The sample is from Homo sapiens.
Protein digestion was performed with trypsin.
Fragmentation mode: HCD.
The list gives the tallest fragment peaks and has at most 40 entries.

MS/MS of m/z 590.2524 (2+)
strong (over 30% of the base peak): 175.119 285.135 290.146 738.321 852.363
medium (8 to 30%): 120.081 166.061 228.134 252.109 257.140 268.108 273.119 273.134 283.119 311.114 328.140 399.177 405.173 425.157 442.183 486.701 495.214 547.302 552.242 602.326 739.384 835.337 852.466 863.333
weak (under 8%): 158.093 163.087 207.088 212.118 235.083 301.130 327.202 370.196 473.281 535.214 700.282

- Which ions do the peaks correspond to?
  imm. F = 120.081, y1-NH3 = 158.093, a1 = 163.087, y1 = 175.119, internal HN = 252.109, y4-NH3++ = 268.108, y2-NH3 = 273.119, internal NW-CO = 273.134, y2 = 290.146, internal NW = 301.130, b2 = 328.140, y3 = 405.173, b3-NH3 = 425.157, b3 = 442.183, y7-NH3++ = 486.701, y7++ = 495.214, y4-NH3 = 535.214, y4 = 552.242, y5 = 738.321, y6-NH3 = 835.337, y6 = 852.363

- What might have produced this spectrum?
  (+43.01)-FHNWFDDR - 99%